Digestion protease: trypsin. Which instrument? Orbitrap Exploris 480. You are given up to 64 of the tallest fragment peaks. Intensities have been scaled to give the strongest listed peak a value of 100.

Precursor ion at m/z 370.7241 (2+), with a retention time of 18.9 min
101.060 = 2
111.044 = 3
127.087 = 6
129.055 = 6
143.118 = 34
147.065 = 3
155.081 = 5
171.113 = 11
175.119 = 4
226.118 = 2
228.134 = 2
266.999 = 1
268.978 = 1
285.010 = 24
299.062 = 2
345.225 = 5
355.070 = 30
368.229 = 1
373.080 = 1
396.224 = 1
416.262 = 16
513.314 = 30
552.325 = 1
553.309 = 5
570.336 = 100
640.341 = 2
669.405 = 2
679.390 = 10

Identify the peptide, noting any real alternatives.
AVGPAGIR
Chance of being right: 0.99
Alternatives: none

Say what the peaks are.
[(570.336, "y6"), (143.118, "a2"), (513.314, "y5"), (416.262, "y4"), (171.113, "b2"), (127.087, "internal GP-CO"), (345.225, "y3"), (155.081, "internal GP"), (553.309, "y6-NH3"), (175.119, "y1"), (669.405, "y7"), (228.134, "b3"), (226.118, "internal GPA"), (368.229, "a5"), (396.224, "b5")]

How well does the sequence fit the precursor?
We calculate m/z 370.7243, so the error is -0.6 ppm.

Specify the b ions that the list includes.
b2, b3 and b5.